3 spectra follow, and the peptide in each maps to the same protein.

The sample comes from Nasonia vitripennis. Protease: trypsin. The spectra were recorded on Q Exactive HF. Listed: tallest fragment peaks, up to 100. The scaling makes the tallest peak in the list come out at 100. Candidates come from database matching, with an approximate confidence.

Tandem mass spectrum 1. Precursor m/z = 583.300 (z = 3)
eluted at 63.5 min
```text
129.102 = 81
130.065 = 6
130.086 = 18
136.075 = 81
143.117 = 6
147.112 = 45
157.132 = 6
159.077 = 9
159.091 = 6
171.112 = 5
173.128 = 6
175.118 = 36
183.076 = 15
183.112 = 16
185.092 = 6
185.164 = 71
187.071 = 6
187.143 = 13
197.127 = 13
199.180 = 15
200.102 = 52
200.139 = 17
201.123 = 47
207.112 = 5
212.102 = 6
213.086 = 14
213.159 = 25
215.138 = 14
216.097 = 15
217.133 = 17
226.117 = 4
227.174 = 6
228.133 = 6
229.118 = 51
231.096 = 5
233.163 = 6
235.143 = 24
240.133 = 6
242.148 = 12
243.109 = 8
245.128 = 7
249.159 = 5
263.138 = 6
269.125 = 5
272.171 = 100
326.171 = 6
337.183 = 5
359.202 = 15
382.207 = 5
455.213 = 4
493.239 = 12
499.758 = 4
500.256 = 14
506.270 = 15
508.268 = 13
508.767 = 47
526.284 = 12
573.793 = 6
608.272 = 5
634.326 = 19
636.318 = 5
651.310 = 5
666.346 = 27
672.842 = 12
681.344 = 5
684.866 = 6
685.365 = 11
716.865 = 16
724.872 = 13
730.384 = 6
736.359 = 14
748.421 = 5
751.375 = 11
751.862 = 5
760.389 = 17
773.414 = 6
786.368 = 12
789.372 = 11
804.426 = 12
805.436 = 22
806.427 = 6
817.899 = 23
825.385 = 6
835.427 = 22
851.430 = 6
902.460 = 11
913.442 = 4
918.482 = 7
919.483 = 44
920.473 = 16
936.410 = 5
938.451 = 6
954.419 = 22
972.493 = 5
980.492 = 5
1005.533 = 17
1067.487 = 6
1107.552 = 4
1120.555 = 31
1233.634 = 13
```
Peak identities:
147.112 → y1 +K
493.239 → y4 +NMT
608.272 → y5 +D
736.359 → y6 +K
835.427 → y7 +V
1005.533 → y9 +GI
1120.555 → y10 +D
1233.634 → y11 +I
681.344 → y12++ +Q
724.872 → y13++ +S
760.389 → y14++ +A
817.899 → y15++ +D
229.118 → b2 +ID
913.442 → b9
129.102 → y1-H2O
130.086 → y1-NH3
672.842 → y12-NH3++
751.375 → y14-H2O++
751.862 → y14-NH3++
201.123 → a2
Proposed peptides: {"IDASQIDGIVKDNMTK": "99%"}
Likely interfering peptide: FPNGLQFPSR, 2+, precursor 581.80. Ions: y1 175.118, b2 245.128, y3 359.202, y4 506.270, y5 634.326, y7 804.426

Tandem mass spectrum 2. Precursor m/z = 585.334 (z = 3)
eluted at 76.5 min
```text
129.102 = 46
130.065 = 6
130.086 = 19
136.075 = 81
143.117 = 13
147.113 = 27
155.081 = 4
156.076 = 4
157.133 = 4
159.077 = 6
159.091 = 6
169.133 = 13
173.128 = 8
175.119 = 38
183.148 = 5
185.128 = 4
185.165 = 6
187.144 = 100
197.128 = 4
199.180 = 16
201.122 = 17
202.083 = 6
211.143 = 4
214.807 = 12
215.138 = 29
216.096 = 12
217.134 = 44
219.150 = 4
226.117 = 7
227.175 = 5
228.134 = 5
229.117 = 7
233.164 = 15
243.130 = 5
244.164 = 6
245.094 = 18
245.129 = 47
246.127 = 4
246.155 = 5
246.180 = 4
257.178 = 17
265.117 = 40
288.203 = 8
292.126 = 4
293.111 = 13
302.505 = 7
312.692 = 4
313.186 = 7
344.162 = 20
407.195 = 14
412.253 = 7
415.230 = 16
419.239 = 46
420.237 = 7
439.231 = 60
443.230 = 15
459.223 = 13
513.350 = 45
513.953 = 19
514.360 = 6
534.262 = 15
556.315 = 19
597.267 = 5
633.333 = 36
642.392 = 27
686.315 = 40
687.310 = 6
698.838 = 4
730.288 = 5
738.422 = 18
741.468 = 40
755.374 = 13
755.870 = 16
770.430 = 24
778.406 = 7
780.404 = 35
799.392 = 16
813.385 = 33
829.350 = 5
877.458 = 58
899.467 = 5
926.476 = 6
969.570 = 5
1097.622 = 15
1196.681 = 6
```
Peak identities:
175.119 → y1 +R
513.350 → y4 +PLK
257.178 → y4++
642.392 → y5 +E
969.570 → y8 +DIV
1097.622 → y9 +Q
770.430 → y13++
513.953 → y13+++
215.138 → b2 +TI
459.223 → b4 +PM[+15.9949]
312.692 → y5-H2O++
313.186 → y5-NH3++
197.128 → b2-H2O
187.144 → a2
344.162 → internal PM[+15.9949]V
443.230 → internal PM[+15.9949]VV
686.315 → internal PM[+15.9949]VVQD
Proposed peptides: {"TIPM[+15.9949]VVQDIVEPLKR": "99%"}

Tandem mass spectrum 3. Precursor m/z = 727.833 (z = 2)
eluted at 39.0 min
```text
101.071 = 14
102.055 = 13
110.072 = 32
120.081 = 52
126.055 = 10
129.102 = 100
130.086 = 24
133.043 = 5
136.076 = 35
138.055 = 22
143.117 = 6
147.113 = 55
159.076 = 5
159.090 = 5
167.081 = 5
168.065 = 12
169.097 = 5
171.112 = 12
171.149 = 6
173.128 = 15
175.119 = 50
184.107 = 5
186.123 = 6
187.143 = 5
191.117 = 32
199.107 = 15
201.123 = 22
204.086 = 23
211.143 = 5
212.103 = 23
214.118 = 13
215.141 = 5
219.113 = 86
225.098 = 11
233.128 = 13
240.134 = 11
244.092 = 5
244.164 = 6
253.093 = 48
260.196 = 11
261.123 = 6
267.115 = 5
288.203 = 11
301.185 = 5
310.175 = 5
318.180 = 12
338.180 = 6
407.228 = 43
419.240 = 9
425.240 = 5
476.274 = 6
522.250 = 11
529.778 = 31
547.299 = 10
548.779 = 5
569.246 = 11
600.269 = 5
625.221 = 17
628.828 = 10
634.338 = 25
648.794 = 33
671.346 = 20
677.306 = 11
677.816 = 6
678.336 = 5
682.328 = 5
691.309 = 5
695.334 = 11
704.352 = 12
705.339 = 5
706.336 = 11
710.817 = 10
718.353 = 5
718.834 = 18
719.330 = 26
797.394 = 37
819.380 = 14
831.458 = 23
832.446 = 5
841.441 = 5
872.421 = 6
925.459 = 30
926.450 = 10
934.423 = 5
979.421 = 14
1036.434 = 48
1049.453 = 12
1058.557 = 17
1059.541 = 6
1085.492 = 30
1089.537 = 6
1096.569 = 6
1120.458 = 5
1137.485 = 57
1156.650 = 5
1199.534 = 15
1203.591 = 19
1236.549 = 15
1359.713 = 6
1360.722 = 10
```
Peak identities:
147.113 → y1 +K
260.196 → y2 +L
476.274 → y4 +SE
704.352 → y6 +NN
819.380 → y7 +D
979.421 → y8 +C[+57.0215]
1036.434 → y9 +G
1137.485 → y10 +T
569.246 → y10++
1236.549 → y11 +V
219.113 → b2 +FA
318.180 → b3 +V
129.102 → y1-H2O
130.086 → y1-NH3
1120.458 → y10-NH3
191.117 → a2
718.834 → precursor-H2O++
102.055 → immonium E
120.081 → immonium F
133.043 → immonium C(cam)
719.330 → precursor-H2O++ isotope
Proposed peptides: {"FAVTGC[+57.0215]DNNSELK": "99%"}

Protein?
Enhancer of mRNA-decapping protein 4 (A0A7M7QHE3).

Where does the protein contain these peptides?
FAVTGCDNNSELK (308-320), TIPMVVQDIVEPLKR (757-771), IDASQIDGIVKDNMTK (775-790).

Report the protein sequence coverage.
44 of the 1078 residues, or 4%.